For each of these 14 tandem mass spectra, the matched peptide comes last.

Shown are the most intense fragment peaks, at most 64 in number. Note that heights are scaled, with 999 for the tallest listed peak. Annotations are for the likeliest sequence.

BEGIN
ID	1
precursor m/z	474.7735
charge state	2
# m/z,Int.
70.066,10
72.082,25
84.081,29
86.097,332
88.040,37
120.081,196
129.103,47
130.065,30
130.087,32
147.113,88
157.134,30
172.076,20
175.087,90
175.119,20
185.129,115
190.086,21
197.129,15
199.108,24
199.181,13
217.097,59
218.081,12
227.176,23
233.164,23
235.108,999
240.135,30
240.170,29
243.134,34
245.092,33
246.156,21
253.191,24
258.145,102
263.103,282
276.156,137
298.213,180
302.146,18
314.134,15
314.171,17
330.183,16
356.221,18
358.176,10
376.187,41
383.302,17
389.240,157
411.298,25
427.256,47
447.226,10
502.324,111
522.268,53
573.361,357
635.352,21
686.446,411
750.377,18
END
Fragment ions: y(1) 147.113, y(2) 276.156, y(3) 389.240, y(4) 502.324, y(5) 573.361, y(6) 686.446, b(2) 263.103, b(3) 376.187, b(4) 447.226, y(1)-H2O 129.103, y(1)-NH3 130.087, y(2)-H2O 258.145, b(2)-H2O 245.092, b(3)-H2O 358.176, a(1) 88.040, a(2) 235.108, internal-LA-CO 157.134, internal-LA 185.129, internal-LL-CO 199.181, internal-LL 227.176, internal-LE 243.134, internal-LAL 298.213, internal-LLE 356.221, internal-LALL 411.298, internal-ALLE 427.256, imm. K-NH3 84.081, imm. L/I 86.097, imm. F 120.081
Best match: DFLALLEK
Estimated probability: 0.99
Modified residues: none | Bonds covered: 6 of 7 | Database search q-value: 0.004 | Protein: 3-octaprenyl-4-hydroxybenzoate carboxy-lyase (ubiD, A0ABD0BRJ7) | Location: 12-19 | Observed mass: 947.532 Da

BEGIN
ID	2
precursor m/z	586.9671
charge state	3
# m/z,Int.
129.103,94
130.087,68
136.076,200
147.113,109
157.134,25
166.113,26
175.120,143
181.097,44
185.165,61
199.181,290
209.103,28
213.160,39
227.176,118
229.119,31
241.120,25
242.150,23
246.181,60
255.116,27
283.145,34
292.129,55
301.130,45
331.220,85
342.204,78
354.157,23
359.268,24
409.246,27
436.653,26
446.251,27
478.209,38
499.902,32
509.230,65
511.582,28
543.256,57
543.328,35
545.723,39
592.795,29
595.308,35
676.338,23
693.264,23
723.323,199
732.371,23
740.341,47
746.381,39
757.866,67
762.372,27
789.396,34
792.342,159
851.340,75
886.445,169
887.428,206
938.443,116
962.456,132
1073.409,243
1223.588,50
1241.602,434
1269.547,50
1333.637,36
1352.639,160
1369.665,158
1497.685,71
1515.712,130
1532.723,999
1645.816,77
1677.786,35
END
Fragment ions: y(1) 175.120, y(2) 331.220, y(2)(2+) 166.113, y(3) 446.251, y(10)(2+) 543.256, y(11)(2+) 592.795, y(12) 1241.602, y(13) 1369.665, y(14) 1532.723, y(14)(3+) 511.582, y(15) 1645.816, b(2) 227.176, y(12)-H2O 1223.588, y(13)-NH3 1352.639, y(13)-H2O(2+) 676.338, y(14)-NH3 1515.712, y(14)-H2O(2+) 757.866, a(2) 199.181, internal-AH 209.103, internal-YQ 292.129, imm. Y 136.076
Best match: LIYQGVAHTTGGDDRR
Estimated probability: 0.99
Modified residues: none | Bonds covered: 9 of 15 | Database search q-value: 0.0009 | Protein: Guanosine-5'-triphosphate,3'-diphosphate pyrophosphatase (gppA, A0ABD0BRN0) | Location: 119-134 | Observed mass: 1757.879 Da

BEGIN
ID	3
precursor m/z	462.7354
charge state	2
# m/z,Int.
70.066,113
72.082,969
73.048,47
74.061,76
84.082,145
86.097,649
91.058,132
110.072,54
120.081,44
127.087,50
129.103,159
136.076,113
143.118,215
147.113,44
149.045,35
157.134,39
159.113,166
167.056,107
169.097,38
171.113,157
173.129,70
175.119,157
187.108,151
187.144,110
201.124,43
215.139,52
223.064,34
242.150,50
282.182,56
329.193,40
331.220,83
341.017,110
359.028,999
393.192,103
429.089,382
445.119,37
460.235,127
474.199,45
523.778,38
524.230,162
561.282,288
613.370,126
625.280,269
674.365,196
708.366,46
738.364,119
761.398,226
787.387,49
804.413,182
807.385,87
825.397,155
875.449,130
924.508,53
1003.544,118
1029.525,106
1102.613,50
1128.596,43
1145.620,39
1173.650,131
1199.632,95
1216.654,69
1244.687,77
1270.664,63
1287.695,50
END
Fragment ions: y(1) 175.119, y(3) 393.192, y(4) 524.230, y(5) 625.280, y(6) 738.364, y(7) 825.397, b(2) 187.108, y(3)-CH4SO 329.193, y(4)-CH4SO 460.235, y(5)-CH4SO 561.282, y(6)-CH4SO 674.365, y(7)-CH4SO 761.398, y(7)-H2O 807.385, b(2)-H2O 169.097, b(3)-H2O 282.182, a(2) 159.113, imm. V 72.082, imm. T 74.061, imm. L/I 86.097
Best match: VSLTMAM(ox)R
Estimated probability: 0.95
Modified residues: oxidation on M7 | Bonds covered: 6 of 7 | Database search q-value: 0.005 | Observed mass: 923.456 Da

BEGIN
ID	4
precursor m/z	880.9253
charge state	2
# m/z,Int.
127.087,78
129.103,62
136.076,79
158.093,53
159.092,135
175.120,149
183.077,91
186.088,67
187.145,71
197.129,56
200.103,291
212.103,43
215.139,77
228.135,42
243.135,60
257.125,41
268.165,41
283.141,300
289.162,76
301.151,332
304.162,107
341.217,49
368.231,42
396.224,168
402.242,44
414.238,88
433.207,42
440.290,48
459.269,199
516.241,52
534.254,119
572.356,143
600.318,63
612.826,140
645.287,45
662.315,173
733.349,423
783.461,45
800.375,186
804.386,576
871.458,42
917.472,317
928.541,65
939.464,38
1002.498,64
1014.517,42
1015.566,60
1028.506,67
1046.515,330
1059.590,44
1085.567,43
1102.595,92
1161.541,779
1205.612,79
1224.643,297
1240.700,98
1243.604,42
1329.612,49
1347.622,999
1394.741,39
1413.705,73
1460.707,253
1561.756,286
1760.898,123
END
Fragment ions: y(1) 175.120, y(2) 304.162, y(3) 433.207, y(4) 534.254, y(5) 662.315, y(6) 733.349, y(7) 804.386, y(8) 917.472, y(9) 1046.515, y(10) 1161.541, y(11) 1347.622, y(12) 1460.707, y(13) 1561.756, b(2) 200.103, b(3) 301.151, b(4) 414.238, b(5) 600.318, b(9) 1028.506, y(1)-NH3 158.093, y(4)-H2O 516.241, y(5)-NH3 645.287, y(11)-H2O 1329.612, b(2)-NH3 183.077, b(3)-H2O 283.141, b(4)-H2O 396.224, b(8)-H2O 939.464, internal-TL-CO 187.145, internal-TL-H2O 197.129, internal-TL 215.139, internal-EL 243.135, imm. W 159.092
Best match: AQTLWDELAAQTEER
Estimated probability: 0.99
Modified residues: none | Bonds covered: 13 of 14 | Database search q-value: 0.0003 | Protein: N-methyl-L-tryptophan oxidase (solA, A0A7H8UIC8) | Location: 67-81 | Observed mass: 1759.836 Da

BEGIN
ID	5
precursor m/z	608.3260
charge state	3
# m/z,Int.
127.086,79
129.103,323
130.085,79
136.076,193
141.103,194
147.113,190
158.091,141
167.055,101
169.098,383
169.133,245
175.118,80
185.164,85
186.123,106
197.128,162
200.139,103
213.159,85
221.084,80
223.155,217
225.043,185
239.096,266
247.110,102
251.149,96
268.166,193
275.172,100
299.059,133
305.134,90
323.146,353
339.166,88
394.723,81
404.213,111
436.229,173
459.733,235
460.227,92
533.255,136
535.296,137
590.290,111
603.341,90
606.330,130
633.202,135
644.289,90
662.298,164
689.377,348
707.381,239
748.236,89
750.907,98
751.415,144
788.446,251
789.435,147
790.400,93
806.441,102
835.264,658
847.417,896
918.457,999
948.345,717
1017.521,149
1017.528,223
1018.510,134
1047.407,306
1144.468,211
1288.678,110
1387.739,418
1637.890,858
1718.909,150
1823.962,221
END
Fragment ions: y(1) 147.113, y(3) 275.172, y(4) 404.213, y(5) 533.255, y(6) 662.298, y(7) 790.400, y(8) 847.417, y(9) 918.457, y(9)(2+) 459.733, y(10) 1017.521, y(13) 1288.678, y(14) 1387.739, y(15)(2+) 750.907, y(16) 1637.890, b(3) 323.146, b(4) 436.229, b(5) 535.296, b(6) 606.330, b(7) 707.381, b(8) 806.441, y(1)-H2O 129.103, y(1)-NH3 130.085, y(2)-H2O 200.139, y(6)-H2O 644.289, b(3)-H2O 305.134, b(7)-H2O 689.377, b(8)-H2O 788.446, b(8)-NH3 789.435, b(8)-H2O(2+) 394.723, a(2) 158.091, internal-IV-CO 185.164, internal-GK 186.123, internal-IV 213.159, internal-HI-CO 223.155, internal-HI 251.149, y(9)(2+) iso1 460.227, y(15)(2+) iso1 751.415, y(10) iso1 1018.510
Best match: NAHIVATVVAGKEEEGAK
Estimated probability: 0.99
Modified residues: none | Bonds covered: 15 of 17 | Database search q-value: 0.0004 | Protein: RNA-binding transcriptional accessory protein (HWQ14_06735, A0A7H8UKL7) | Location: 187-204 | Observed mass: 1821.956 Da

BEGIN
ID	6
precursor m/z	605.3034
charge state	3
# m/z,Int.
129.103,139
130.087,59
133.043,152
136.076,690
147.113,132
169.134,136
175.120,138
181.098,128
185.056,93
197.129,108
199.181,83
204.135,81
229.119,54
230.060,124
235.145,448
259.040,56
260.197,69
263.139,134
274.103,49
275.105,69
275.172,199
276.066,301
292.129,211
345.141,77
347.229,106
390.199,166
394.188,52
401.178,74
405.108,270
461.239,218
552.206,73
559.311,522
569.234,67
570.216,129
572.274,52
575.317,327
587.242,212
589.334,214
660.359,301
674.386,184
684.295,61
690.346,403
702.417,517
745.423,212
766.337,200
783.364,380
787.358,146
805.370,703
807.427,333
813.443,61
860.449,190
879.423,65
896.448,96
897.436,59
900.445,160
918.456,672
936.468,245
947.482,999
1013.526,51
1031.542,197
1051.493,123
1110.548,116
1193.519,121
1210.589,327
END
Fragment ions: y(1) 147.113, y(2) 204.135, y(3) 275.172, y(4) 390.199, y(5) 461.239, y(7) 690.346, y(8) 805.370, y(9) 918.456, y(10) 1031.542, b(4) 401.178, b(6) 587.242, b(7) 684.295, b(8) 783.364, b(9) 896.448, y(1)-H2O 129.103, y(1)-NH3 130.087, y(6)-NH3 572.274, y(8)-H2O 787.358, y(8)-H2O(2+) 394.188, y(9)-H2O 900.445, y(10)-H2O 1013.526, b(6)-H2O 569.234, b(6)-NH3 570.216, b(8)-NH3 766.337, b(9)-NH3 879.423, internal-DTQ 345.141
Best match: ASNQGEPVILDTQADAGK
Estimated probability: 0.99
Modified residues: none | Bonds covered: 12 of 17 | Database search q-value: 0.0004 | Protein: Septum site-determining protein MinD (minD, A0A7H9JVD0) | Location: 220-237 | Observed mass: 1812.888 Da

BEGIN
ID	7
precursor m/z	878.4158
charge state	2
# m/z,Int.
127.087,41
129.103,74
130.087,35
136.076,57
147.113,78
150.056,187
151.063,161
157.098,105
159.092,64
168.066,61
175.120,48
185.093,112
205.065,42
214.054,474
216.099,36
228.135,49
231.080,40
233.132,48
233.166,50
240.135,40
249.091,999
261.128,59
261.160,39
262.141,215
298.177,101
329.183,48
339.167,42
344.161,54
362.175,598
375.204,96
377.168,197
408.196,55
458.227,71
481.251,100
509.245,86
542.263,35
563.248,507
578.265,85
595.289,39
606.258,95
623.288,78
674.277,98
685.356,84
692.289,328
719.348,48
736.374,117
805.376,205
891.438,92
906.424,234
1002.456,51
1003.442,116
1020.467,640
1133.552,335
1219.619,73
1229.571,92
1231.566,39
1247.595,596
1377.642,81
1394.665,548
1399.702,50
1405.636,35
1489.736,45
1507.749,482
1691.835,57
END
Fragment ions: y(1) 147.113, y(2) 262.141, y(3) 377.168, y(4) 563.248, y(5) 692.289, y(6) 805.376, y(7) 906.424, y(8) 1020.467, y(9) 1133.552, y(10) 1247.595, y(11) 1394.665, y(12) 1507.749, b(2) 249.091, b(3) 362.175, b(4) 509.245, b(5) 623.288, b(6) 736.374, y(1)-H2O 129.103, y(1)-NH3 130.087, y(5)-H2O 674.277, y(8)-H2O 1002.456, y(8)-NH3 1003.442, y(11)-NH3 1377.642, y(12)-H2O 1489.736, b(2)-CH4SO 185.093, b(2)-H2O 231.080, b(3)-CH4SO 298.177, b(5)-NH3 606.258, b(6)-NH3 719.348, a(4) 481.251, a(5) 595.289, internal-NT 216.099, internal-NI 228.135, internal-M(ox)L-CO 233.132, internal-LF-CO 233.166, internal-M(ox)L 261.128, internal-LF 261.160, internal-INT 329.183, internal-LFN 375.204, internal-M(ox)LF 408.196, internal-NTLE 458.227, imm. W 159.092
Best match: TM(ox)LFNINTLEWDDK
Estimated probability: 0.99
Modified residues: oxidation on M2 | Bonds covered: 12 of 13 | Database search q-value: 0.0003 | Protein: Glycerol kinase (glpK, A0ABD0BJI0) | Location: 190-203 | Observed mass: 1754.817 Da

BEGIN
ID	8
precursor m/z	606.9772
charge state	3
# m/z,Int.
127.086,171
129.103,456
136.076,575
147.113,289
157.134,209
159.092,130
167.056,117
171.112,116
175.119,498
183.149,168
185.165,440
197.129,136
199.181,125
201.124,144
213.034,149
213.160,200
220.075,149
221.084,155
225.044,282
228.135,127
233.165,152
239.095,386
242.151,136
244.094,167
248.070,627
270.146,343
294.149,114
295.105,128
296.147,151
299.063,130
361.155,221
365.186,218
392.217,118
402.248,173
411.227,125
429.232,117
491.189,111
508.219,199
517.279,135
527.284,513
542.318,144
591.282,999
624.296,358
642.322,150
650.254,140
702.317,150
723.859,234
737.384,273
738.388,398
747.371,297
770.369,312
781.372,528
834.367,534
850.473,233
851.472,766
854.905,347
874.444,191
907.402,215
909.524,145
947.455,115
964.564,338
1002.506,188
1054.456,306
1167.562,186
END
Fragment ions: y(1) 147.113, y(2) 294.149, y(3) 365.186, y(5) 591.282, y(5)(2+) 296.147, y(7) 834.367, y(8) 947.455, b(2) 213.160, b(4) 429.232, b(5) 542.318, y(1)-H2O 129.103, y(5)-CH4SO 527.284, y(6)-H2O 702.317, y(7)-CH4SO 770.369, b(4)-H2O 411.227, a(2) 185.165
Best match: IVDTLTASAINEPEAM(ox)K
Estimated probability: 0.99
Modified residues: oxidation on M16 | Bonds covered: 9 of 16 | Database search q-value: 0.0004 | Observed mass: 1817.910 Da

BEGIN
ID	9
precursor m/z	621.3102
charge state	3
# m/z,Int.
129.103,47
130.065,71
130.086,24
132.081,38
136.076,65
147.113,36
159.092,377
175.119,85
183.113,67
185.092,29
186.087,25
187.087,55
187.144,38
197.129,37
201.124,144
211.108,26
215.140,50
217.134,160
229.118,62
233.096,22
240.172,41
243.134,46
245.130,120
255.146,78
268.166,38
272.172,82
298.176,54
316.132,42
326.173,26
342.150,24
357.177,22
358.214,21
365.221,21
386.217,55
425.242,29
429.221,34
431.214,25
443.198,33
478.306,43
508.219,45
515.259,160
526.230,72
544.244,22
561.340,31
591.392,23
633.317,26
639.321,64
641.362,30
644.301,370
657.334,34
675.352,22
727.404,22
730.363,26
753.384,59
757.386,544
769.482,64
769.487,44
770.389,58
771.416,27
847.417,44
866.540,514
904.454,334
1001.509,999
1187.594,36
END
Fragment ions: y(1) 175.119, y(2) 272.172, y(3) 386.217, y(4) 515.259, y(5) 644.301, y(6) 757.386, y(7) 904.454, y(8) 1001.509, y(9) 1187.594, b(2) 229.118, y(2)-NH3 255.146, b(2)-H2O 211.108, b(3)-H2O 342.150, b(4)-H2O 443.198, b(5)-H2O 544.244, b(6)-H2O 657.334, a(2) 201.124, internal-TL-CO 187.144, internal-TL-H2O 197.129, internal-TL 215.140, internal-PF-CO 217.134, internal-MT 233.096, internal-LE 243.134, internal-PF 245.130, internal-PFL 358.214, internal-WPF 431.214, imm. W 159.092
Best match: EVMTTLWPFLEENPR
Estimated probability: 0.99
Modified residues: none | Bonds covered: 10 of 14 | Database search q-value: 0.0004 | Observed mass: 1860.909 Da

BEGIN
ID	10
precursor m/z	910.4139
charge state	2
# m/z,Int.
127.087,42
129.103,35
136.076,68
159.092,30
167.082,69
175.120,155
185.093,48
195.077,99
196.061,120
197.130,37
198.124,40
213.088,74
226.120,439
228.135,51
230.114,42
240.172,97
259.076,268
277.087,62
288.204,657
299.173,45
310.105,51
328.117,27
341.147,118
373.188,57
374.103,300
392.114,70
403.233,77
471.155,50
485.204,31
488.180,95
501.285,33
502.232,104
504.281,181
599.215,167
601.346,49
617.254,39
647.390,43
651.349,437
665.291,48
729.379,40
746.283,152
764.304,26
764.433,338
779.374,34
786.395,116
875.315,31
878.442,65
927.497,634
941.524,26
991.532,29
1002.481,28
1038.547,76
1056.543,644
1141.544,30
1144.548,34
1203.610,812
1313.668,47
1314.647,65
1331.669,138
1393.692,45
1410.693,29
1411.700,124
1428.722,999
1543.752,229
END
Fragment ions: y(1) 175.120, y(2) 288.204, y(3) 403.233, y(4) 504.281, y(5) 651.349, y(6) 764.433, y(7) 927.497, y(8) 1056.543, y(9) 1203.610, y(10) 1331.669, y(11) 1428.722, y(12) 1543.752, b(2) 277.087, b(3) 392.114, y(10)-H2O 1313.668, y(10)-NH3 1314.647, y(11)-NH3 1411.700, b(2)-CH4SO 213.088, b(2)-H2O 259.076, b(3)-CH4SO 328.117, b(3)-H2O 374.103, b(4)-H2O 471.155, b(5)-H2O 599.215, b(6)-H2O 746.283, internal-PQ-CO 198.124, internal-PQ 226.120, internal-DPQ 341.147, internal-PQF 373.188, internal-M(ox)DPQ 488.180, internal-PQFE 502.232, internal-PQFEY 665.291, imm. Y 136.076
Best match: EM(ox)DPQFEYLFTDLR
Estimated probability: 0.99
Modified residues: oxidation on M2 | Bonds covered: 12 of 13 | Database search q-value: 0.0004 | Observed mass: 1818.813 Da

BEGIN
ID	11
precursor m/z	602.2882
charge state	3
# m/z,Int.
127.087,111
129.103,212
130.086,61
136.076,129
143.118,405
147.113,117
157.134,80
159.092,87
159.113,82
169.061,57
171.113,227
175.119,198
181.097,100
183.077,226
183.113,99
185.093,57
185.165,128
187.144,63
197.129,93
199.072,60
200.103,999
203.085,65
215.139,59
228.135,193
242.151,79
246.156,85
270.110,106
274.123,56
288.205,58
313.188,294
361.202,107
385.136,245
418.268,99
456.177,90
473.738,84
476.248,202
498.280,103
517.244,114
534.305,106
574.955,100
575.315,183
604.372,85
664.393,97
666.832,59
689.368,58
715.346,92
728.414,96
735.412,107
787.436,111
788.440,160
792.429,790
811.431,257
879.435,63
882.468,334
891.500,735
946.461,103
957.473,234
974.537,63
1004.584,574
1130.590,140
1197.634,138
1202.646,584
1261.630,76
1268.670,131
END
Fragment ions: y(1) 175.119, y(2) 288.205, y(4) 534.305, y(8) 946.461, y(8)(2+) 473.738, y(10) 1130.590, y(11) 1261.630, y(12)(2+) 666.832, y(6)-CH4SO 664.393, y(7)-CH4SO 811.431, y(8)-CH4SO 882.468, y(11)-CH4SO 1197.634, y(12)-CH4SO 1268.670, b(2)-NH3 169.061, b(3)-NH3 270.110, b(4)-NH3 385.136, b(5)-NH3 456.177
Best match: QGTDAAMALAM(ox)GHVM(ox)LR
Estimated probability: 0.90
Modified residues: oxidation on M11 and oxidation on M15 | Bonds covered: 7 of 16 | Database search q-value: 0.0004 | Protein: nitrate reductase (quinone) (HWQ14_14855, A0A7H8UGL1) | Location: 300-316 | Observed mass: 1803.843 Da

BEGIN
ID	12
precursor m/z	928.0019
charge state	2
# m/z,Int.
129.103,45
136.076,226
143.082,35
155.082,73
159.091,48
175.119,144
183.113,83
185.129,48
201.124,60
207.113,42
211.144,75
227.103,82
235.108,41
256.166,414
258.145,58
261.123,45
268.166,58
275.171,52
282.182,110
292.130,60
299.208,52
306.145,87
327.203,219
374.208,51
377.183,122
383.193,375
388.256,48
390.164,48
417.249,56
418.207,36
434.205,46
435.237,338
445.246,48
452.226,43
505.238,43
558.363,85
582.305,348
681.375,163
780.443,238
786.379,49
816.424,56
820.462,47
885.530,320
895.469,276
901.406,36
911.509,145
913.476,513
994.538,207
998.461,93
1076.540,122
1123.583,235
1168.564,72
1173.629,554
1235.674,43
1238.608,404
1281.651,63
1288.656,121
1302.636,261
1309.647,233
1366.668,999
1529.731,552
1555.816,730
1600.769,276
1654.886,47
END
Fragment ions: y(2) 275.171, y(3) 388.256, y(5) 558.363, y(7) 820.462, y(10) 1173.629, y(11) 1288.656, y(14) 1555.816, y(15) 1654.886, b(2) 201.124, y(1)-H2O 129.103, y(2)-NH3 258.145, b(2)-H2O 183.113, b(3)-H2O 282.182
Best match: VTVPGIDPQQFDGIIQK
Estimated probability: 0.99
Modified residues: none | Bonds covered: 8 of 16 | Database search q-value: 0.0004 | Observed mass: 1853.989 Da

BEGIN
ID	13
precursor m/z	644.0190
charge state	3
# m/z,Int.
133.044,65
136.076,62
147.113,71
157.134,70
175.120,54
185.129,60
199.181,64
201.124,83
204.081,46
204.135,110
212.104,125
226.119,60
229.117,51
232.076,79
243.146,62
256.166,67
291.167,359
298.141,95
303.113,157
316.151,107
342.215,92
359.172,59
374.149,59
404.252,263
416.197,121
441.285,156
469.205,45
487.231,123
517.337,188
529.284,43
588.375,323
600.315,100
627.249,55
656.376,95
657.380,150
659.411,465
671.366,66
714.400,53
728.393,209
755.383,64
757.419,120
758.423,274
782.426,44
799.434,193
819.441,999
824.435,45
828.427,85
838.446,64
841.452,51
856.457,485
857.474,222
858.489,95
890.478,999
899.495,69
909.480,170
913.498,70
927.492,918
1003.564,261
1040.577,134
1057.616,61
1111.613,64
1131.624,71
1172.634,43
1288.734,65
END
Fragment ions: y(1) 147.113, y(2) 204.135, y(3) 291.167, y(4) 404.252, y(5) 517.337, y(6) 588.375, y(7) 659.411, y(8) 819.441, y(9) 890.478, y(10) 1003.564, y(12) 1131.624, b(2) 243.146, b(3) 342.215, b(4) 441.285, b(7) 728.393, b(8) 799.434, b(9) 856.457, b(10) 927.492, b(11) 1040.577, b(12) 1111.613, y(19)-H2O(2+) 899.495, b(2)-NH3 226.119, b(9)-H2O 838.446, b(10)-H2O 909.480, internal-AL-CO 157.134, internal-AL 185.129, internal-VT 201.124, internal-AC(cam)-CO 204.081, internal-AC(cam) 232.076, internal-ALA 256.166, internal-AC(cam)A 303.113, internal-AC(cam)AA 374.149, internal-ALAC(cam) 416.197, imm. C(cam) 133.044, b(9) iso1 857.474, b(9) iso2 858.489
Best match: NKVVTEGAGALAC(cam)AALLSGK
Estimated probability: 0.99
Modified residues: carbamidomethylation on C13 | Bonds covered: 16 of 19 | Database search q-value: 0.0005 | Observed mass: 1929.035 Da

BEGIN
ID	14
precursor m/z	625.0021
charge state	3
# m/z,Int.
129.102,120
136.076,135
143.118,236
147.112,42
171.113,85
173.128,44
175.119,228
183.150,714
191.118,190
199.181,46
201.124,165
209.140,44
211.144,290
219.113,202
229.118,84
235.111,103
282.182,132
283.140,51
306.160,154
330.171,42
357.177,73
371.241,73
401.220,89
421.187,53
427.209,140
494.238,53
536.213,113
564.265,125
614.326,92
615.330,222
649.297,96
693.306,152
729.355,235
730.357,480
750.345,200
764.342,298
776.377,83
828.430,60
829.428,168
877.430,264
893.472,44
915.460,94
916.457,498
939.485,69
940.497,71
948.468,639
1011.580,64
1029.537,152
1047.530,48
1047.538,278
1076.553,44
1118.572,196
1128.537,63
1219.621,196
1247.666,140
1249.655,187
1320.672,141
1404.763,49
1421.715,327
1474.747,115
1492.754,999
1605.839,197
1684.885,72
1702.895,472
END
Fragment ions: y(1) 175.119, y(3) 427.209, y(4) 564.265, y(5) 693.306, y(6) 764.342, y(7) 877.430, y(8) 948.468, y(9) 1047.530, y(10) 1118.572, y(11) 1219.621, y(12) 1320.672, y(13) 1421.715, y(14) 1492.754, y(15) 1605.839, y(16) 1702.895, b(2) 171.113, y(14)-H2O 1474.747, y(16)-H2O 1684.885, a(2) 143.118, internal-IP-CO 183.150, internal-IP 211.144, internal-PIA 282.182
Best match: GIPIATTTAVALAEHHDR
Estimated probability: 0.99
Modified residues: none | Bonds covered: 15 of 17 | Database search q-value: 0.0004 | Protein: Orotate phosphoribosyltransferase (pyrE, A0A4Q2E6J4) | Location: 74-91 | Observed mass: 1871.984 Da

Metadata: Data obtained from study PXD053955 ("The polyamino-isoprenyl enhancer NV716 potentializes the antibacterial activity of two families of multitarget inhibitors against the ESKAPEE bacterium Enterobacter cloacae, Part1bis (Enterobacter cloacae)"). The sample originates from Enterobacter cloacae. Proteins were digested with trypsin. Instrument = Q Exactive Plus. Note that fragments of known charge are reported as if singly charged.